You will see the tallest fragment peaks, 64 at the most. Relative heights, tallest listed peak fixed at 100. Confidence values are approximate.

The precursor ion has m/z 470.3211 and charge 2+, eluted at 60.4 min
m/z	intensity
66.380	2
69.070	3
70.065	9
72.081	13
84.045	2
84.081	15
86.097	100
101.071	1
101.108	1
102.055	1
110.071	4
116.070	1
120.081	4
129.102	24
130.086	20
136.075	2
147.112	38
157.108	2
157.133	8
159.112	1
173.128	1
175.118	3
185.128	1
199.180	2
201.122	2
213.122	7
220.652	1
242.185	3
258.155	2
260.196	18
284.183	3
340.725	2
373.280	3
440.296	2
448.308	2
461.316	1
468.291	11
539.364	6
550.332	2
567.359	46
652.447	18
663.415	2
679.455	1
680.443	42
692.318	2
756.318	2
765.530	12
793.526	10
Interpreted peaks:
imm. L/I 86.10
b(5) 567.36
b(6) 680.44
y(1) 147.11
y(1)-H2O 129.10
y(1)-NH3 130.09
a(6) 652.45
y(2) 260.20
imm. K-NH3 84.08
imm. V 72.08
a(7) 765.53
b(4) 468.29
b(7) 793.53
imm. P 70.07
a(5) 539.36
y(2)-H2O 242.19
y(3) 373.28
b(5)^2 284.18
b(6)-NH3 663.42
b(5)-NH3 550.33
a(4) 440.30
b(6)^2 340.73
b(2) 258.16
imm. K 101.11
precursor-H2O^2 461.32
Top candidate: RTPIVIIK
Probability correct: 99%
Close rivals: none in contention
PTMs: none
Chemical formula: C44H82N12O10
Monoisotopic mass: 938.6277 Da
Matched intensity: 88%
Cleavages seen: 5 of 7
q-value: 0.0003
Protein match: Scinderin (Scin, Q60604)
Protein positions: 688-695
Protein's organism: Mus musculus
Measured neutral mass: 938.628 Da
Stretches of unproven order: R1-T2, P3-I4

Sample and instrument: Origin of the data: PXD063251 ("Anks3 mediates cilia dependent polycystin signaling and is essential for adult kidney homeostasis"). The sample is from Mus musculus. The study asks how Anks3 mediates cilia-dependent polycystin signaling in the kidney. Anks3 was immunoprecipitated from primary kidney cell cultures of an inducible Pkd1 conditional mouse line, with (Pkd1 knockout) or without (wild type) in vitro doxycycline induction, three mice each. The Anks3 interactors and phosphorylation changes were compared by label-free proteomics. Conditions of this sample: strain: Pkd1 flox/flox; Pax8rtTA; TetOCre; material: primary kidney cell culture; extract: anti-Anks3 immunoprecipitate, 75 kDa gel band. Protease for the digest: trypsin. The spectra were recorded on Q Exactive Plus.